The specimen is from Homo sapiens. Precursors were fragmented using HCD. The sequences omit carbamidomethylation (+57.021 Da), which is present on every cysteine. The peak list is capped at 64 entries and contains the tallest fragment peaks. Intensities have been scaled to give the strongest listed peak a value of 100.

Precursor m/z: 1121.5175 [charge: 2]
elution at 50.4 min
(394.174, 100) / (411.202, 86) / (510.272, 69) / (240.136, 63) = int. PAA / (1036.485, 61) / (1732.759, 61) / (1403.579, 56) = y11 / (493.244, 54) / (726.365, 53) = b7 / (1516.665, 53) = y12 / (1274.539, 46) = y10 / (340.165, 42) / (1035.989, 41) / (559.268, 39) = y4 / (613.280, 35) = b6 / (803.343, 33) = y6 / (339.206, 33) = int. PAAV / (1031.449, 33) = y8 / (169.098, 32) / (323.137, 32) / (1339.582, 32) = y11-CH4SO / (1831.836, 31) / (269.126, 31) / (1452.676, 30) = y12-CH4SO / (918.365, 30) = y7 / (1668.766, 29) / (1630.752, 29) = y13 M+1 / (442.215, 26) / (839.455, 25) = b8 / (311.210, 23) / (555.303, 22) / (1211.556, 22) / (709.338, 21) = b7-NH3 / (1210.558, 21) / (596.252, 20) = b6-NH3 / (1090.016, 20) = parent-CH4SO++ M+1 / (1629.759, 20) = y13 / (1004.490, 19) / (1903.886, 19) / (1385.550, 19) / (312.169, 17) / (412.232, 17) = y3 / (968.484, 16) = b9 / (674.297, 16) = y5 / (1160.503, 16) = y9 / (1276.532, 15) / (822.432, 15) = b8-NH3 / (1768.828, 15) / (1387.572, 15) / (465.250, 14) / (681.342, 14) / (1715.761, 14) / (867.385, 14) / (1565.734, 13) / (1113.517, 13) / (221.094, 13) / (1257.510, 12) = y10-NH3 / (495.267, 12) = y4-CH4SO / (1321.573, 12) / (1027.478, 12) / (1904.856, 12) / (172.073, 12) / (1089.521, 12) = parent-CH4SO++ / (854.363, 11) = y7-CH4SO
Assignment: NPAAVCLLENELDEDM(+15.99)HQK
Confidence: 0.98
Calculated monoisotopic mass: 2241.0042 Da | Cleavages seen: 11 of 18 | Source protein: Phenazine biosynthesis-like domain-containing protein (PBLD, P30039) | Residues: 19-37 | Order not fixed by the main ion series: N1-C6, H17-K19